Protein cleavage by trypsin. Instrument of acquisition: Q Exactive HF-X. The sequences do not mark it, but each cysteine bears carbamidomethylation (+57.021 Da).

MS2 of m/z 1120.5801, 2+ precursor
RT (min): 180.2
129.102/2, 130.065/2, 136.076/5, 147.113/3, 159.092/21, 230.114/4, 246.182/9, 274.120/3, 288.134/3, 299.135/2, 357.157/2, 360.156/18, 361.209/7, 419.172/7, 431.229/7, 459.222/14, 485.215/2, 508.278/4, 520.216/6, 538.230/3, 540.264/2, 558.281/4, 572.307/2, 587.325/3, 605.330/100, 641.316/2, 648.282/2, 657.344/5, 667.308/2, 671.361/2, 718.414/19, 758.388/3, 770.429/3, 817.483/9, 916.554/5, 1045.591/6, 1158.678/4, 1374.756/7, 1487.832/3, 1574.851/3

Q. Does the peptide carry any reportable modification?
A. None to report.

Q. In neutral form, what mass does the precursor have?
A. It comes to 2239.146 Da, via (m/z − 1.00728) × 2.

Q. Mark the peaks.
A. 129.102: y1-H2O+ | 136.076: imm(Y) | 147.113: y1+ | 159.092: imm(W) | 230.114: TQ internal | 246.182: y2+ | 274.120: SW internal | 288.134: WT internal | 360.156: PFD internal | 361.209: y3+ | 419.172: b3-H2O+ | 459.222: PFDV internal | 508.278: y4+ | 520.216: b4-H2O+ | 538.230: b4+ | 587.325: y5-H2O+ | 605.330: y5+ | 648.282: b5-H2O+ | 718.414: y6+ | 817.483: y7+ | 916.554: y8+ | 1045.591: y9+ | 1158.678: y10+ | 1374.756: y12+ | 1487.832: y13+

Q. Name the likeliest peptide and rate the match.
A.
  YSWTQSLSELEVVIPFDVK (prob. 99%)

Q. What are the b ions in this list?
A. b4.

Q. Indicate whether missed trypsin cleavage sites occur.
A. Missed cleavages: none.

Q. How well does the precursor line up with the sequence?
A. The theoretical value, m/z 1120.5779, yields a relative error of +2.0 ppm.